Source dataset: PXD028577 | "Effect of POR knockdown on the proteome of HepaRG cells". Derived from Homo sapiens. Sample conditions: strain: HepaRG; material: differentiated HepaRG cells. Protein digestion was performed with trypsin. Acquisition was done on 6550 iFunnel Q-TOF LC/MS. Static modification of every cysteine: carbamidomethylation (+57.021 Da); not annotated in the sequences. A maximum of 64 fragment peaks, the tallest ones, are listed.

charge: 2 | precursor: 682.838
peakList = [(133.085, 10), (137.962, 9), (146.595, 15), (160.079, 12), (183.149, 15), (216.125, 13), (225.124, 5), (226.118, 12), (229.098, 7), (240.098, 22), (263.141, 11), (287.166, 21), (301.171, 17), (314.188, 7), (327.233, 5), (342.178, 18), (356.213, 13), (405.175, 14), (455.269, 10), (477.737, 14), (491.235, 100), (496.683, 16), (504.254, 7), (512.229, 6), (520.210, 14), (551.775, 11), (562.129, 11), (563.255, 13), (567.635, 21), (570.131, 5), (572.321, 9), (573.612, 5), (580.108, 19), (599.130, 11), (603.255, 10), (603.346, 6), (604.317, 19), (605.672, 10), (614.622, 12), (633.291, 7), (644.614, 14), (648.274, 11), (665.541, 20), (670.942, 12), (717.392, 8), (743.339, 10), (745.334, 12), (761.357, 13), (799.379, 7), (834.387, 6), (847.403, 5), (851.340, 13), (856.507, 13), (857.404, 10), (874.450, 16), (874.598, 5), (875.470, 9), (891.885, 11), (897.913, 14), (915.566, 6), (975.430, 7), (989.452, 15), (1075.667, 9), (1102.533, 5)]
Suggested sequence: QEFGWLIPMLM 98%
Modified residues: none; Chemical formula: C65H97N13O15S2; Theoretical neutral mass: 1363.6669 Da; Backbone bonds with an ion: 5 of 10; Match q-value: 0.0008; Taxon: Homo sapiens; Measured neutral mass: 1363.661 Da
Assignments:
- 240.098: b2-H2O
- 263.141: y2
- 405.175: b3
- 455.269: LIPM internal
- 491.235: y4
- 604.317: y5
- 648.274: b5
- 717.392: y6
- 743.339: b6-H2O
- 761.357: b6
- 857.404: b7-NH3
- 874.450: b7
- 1102.533: b9